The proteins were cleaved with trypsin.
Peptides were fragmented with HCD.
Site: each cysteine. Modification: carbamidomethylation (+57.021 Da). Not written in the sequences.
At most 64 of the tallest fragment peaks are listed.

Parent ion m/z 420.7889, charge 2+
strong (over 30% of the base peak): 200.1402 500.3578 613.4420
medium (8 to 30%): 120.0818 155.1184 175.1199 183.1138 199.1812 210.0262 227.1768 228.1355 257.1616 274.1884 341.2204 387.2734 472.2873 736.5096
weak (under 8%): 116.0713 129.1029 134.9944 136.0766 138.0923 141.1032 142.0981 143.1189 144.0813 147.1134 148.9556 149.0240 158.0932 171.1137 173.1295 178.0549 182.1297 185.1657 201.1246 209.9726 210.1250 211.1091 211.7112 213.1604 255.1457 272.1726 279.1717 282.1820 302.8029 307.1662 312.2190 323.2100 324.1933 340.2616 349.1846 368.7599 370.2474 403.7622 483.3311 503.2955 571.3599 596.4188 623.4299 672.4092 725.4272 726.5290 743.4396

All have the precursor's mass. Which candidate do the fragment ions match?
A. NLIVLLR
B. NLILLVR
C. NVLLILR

Option B: NLILLVR.

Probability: 99%
Ions assigned: 158.0932 is y1-NH3, 175.1199 is y1, 185.1657 is internal-LV-CO, 199.1812 is internal-LI-CO, 200.1402 is a2, 210.1250 is b2-H2O, 211.1091 is b2-NH3, 213.1604 is internal-LV, 227.1768 is internal-LI, 228.1355 is b2, 257.1616 is y2-NH3, 274.1884 is y2, 323.2100 is b3-H2O, 324.1933 is b3-NH3, 340.2616 is internal-LIL, 341.2204 is b3, 370.2474 is y3-NH3, 387.2734 is y3, 483.3311 is y4-NH3, 500.3578 is y4, 596.4188 is y5-NH3, 613.4420 is y5, 726.5290 is y6